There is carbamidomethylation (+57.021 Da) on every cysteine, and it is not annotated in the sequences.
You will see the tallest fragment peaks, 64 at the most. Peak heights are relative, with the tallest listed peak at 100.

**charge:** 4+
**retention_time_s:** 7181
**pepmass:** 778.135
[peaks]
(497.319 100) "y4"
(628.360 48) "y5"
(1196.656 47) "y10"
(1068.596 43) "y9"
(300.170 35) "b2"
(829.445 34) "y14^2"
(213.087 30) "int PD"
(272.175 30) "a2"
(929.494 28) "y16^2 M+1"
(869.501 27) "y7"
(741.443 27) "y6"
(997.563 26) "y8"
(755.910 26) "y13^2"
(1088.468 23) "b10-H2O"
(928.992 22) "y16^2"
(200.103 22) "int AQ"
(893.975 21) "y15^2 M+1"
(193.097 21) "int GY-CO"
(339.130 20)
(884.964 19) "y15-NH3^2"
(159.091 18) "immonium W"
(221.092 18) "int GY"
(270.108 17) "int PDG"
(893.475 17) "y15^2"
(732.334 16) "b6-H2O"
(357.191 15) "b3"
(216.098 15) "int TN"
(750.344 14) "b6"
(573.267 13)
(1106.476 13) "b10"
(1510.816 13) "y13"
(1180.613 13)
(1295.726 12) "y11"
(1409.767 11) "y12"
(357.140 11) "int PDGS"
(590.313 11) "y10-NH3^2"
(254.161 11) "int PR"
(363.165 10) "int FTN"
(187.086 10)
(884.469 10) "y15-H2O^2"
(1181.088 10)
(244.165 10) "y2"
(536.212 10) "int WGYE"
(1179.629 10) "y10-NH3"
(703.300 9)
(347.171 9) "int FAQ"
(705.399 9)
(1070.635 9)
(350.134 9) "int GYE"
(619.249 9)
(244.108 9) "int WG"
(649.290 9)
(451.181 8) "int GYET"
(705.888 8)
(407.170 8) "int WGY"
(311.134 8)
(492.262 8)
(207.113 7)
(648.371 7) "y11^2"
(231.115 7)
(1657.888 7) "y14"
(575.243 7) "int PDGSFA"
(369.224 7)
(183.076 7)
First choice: IWGYETPDGSFAQFTNVQAQQLMPRPK (0.99)
Elemental formula: C141H209N37O41S | Calculated mass: 3108.5127 Da | Bonds covered: 18 of 26 | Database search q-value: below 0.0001 | From protein: Crotonyl-CoA reductase (ccrA, Q5LXF6) | Precursor neutral mass: 3108.511 Da | Order taken from the database: I1-W2, Y4-T6, P7-S10, P24-R25, P26-K27

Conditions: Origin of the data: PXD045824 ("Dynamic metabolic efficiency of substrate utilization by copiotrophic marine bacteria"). The study covers Alteromonas macleodii and Ruegeria pomeroyi DSS-3. The sample: strain: DSS-3; material: cells; medium: acetate. Protease for the digest: trypsin. Mass spectrometer: Orbitrap Fusion.